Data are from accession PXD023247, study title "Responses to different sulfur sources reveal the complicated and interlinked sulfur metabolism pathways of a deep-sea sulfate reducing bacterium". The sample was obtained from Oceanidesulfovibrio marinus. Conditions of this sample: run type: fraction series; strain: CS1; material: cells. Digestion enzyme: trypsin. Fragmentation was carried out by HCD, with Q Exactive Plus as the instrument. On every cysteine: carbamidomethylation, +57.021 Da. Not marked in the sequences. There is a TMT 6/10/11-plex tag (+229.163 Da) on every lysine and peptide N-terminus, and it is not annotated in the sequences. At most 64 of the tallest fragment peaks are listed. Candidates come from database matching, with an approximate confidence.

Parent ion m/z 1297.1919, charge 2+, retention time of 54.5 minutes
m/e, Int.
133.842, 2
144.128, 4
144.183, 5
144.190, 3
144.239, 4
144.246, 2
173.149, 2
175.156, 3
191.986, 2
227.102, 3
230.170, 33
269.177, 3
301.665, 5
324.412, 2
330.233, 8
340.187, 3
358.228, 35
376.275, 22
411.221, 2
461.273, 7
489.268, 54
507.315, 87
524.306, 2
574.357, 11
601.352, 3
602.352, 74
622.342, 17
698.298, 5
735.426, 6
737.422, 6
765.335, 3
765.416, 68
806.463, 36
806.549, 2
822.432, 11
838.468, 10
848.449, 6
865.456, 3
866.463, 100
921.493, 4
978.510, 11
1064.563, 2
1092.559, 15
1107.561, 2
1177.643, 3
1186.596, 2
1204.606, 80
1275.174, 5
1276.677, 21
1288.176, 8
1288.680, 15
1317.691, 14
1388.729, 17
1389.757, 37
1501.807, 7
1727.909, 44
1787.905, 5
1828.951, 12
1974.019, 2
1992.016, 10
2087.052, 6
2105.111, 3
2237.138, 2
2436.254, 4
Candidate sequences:
#1 QMIYTPEIALPEGDALDMK (confidence 0.99)
PTMs: only the fixed ones | Calculated monoisotopic mass: 2592.3585 Da | Precursor mass error: +4.1 ppm | Matched intensity: 92% | Cleavages seen: 17 of 18 | Source protein: DUF4198 domain-containing protein (DQK91_18590, A0A6P1ZCS2) | Protein positions: 23-41 | Organism: Oceanidesulfovibrio marinus
Peak identities: y1 at 376.275; y2 at 507.315; y3 at 622.342; y4 at 735.426; y5 at 806.463; y6 at 921.493; y7 at 978.510; y8 at 1107.561; y9 at 1204.606; y10 at 1317.691; y11 at 1388.729; y12 at 1501.807; y14 at 1727.909; y15 at 1828.951; y16 at 1992.016; y17 at 2105.111; b1 at 358.228; b2 at 489.268; b3 at 602.352; b4 at 765.416; b5 at 866.463; b7 at 1092.559; b9 at 1276.677; b10 at 1389.757; b14 at 1787.905; b17 at 2087.052; y9-H2O at 1186.596; y16-H2O at 1974.019; b5-H2O at 848.449; a1 at 330.233; a2 at 461.273; a3 at 574.357; a4 at 737.422; a5 at 838.468; a7 at 1064.563; parent-H2O^2 at 1288.176; parent-NH3^2 at 1288.680; int(PE) at 227.102; int(PEI) at 340.187; int(PEIA) at 411.221; int(PEIAL) at 524.306; intact tag at 230.170